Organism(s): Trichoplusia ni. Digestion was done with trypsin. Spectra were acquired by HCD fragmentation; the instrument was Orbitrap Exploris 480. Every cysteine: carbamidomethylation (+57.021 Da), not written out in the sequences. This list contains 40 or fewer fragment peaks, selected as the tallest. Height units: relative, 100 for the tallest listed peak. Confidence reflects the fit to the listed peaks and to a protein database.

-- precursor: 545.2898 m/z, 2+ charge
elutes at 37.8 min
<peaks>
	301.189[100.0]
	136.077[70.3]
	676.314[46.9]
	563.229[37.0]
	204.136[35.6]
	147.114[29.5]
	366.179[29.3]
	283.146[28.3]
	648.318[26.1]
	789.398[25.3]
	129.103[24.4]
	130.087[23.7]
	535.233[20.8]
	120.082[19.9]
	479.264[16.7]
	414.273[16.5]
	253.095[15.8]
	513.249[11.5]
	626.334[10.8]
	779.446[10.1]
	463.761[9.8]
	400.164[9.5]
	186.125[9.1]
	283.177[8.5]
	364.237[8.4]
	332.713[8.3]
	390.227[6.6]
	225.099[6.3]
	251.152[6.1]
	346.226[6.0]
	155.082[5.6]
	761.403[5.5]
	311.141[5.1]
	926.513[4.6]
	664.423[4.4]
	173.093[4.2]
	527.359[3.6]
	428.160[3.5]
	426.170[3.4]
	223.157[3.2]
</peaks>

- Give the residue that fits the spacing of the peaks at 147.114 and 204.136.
  For a gap of 57.022, the match is glycine (G), with residue mass 57.021.

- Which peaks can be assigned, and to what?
  147.114 y1 +K
204.136 y2 +G
301.189 y3 +P
414.273 y4 +I
527.359 y5 +I
664.423 y6 +H
332.713 y6++
779.446 y7 +D
390.227 y7++
926.513 y8 +F
463.761 y8++
311.141 b2 +YF
426.170 b3 +D
563.229 b4 +H
676.314 b5 +I
789.398 b6 +I
129.103 y1-H2O
130.087 y1-NH3
186.125 y2-H2O
283.177 y3-H2O
283.146 a2
535.233 a4
648.318 a5
761.403 a6
155.082 PG internal
223.157 HI-CO internal
225.099 DH-CO internal
251.152 HI internal
253.095 DH internal
364.237 HII internal
366.179 DHI internal
400.164 FDH internal
479.264 DHII internal
513.249 FDHI internal
120.082 immonium F
136.077 immonium Y

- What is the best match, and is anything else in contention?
  YFDHIIPGK, very high

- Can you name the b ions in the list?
  b2, b3, b4, b5 and b6.

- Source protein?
  Uncharacterized protein LOC113496988 (LOC113496988, A0A7E5VVB0), residues 260 to 268.